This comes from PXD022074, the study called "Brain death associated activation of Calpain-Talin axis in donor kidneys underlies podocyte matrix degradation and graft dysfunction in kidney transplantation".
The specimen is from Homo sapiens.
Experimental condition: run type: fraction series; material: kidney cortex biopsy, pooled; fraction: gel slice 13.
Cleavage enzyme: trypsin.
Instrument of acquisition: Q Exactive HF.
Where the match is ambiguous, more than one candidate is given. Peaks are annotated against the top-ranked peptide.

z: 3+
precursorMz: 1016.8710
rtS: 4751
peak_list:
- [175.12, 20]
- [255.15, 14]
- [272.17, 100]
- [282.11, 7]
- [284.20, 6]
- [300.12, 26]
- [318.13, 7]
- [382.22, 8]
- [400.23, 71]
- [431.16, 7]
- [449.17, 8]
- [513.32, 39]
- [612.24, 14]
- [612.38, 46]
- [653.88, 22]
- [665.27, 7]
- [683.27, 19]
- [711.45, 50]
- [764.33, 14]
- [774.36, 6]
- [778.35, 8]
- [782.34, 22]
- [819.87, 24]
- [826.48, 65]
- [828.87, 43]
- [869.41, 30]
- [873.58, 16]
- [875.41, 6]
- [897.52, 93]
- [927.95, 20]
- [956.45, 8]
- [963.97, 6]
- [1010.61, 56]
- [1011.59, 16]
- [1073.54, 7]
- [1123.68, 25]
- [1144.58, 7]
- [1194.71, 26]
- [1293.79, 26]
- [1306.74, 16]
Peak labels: y2 272.17; y8 897.52; y3 400.23; y7 826.48; y9 1010.61; y6 711.45; y5 612.38; b16++ 828.87; y4 513.32; b17-H2O++ 869.41; y11 1194.71; b3-H2O 300.12; y12 1293.79; y10 1123.68; b16-H2O++ 819.87; b7 782.34; b18++ 927.95; y1 175.12; b6 683.27; b5 612.24; y2-NH3 255.15; b7-H2O 764.33; b4 449.17; y3-H2O 382.22; b15++ 778.35; b4-H2O 431.16; b3 318.13; b6-H2O 665.27; int(VAL) 284.20
Best candidate: DTTMYAVSADSKGLDTVVALLADVVLQPR, 0.99
Theoretical neutral mass: 3047.5849 Da | Mass error: +2.1 ppm | Matched intensity: 88% | Bond coverage: 19 of 28 | From protein: Mitochondrial-processing peptidase subunit alpha (PMPCA, Q10713) | Position in protein: 147-175 | Neutral mass: 3047.591 Da | Order not shown by the fragments: D1-T3, S8-D15